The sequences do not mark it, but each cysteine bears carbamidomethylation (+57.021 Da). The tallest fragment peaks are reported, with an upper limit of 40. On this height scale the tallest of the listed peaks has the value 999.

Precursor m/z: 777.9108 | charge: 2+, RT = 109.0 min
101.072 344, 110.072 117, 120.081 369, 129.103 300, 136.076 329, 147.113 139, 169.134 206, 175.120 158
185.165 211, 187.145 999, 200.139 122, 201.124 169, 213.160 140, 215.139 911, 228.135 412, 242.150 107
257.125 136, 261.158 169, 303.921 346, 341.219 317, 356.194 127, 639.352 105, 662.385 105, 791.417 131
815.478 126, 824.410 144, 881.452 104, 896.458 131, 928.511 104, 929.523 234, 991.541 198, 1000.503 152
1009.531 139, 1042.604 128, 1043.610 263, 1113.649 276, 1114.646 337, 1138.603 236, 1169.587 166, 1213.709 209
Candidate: YGPVFTVYLGPWR
Probability correct: 0.90
Modifications: none
Precursor error: +2.5 ppm
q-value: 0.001
Precursor neutral mass: 1553.807 Da
Order not fixed by the main ion series: Y1-V4, T6-V7, Y8-W12
Fragment matches: 120.08 -> imm. F | 136.08 -> imm. Y | 175.12 -> y1 | 791.42 -> y6 | 991.54 -> y8 | 1138.60 -> y9

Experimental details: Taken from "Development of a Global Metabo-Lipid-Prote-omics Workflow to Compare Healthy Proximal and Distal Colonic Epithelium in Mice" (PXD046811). The material is from Mus musculus. Proximal and distal colonic epithelium of healthy wild-type mice were compared using a combined metabolomics, lipidomics and proteomics workflow. Each colon region was sampled from four mice in three biopsies each. The proteomics data are label-free. The sample: genotype: wild type; health: healthy. Peptides were generated by digestion with trypsin. Run on Q Exactive HF-X, fragmented with HCD.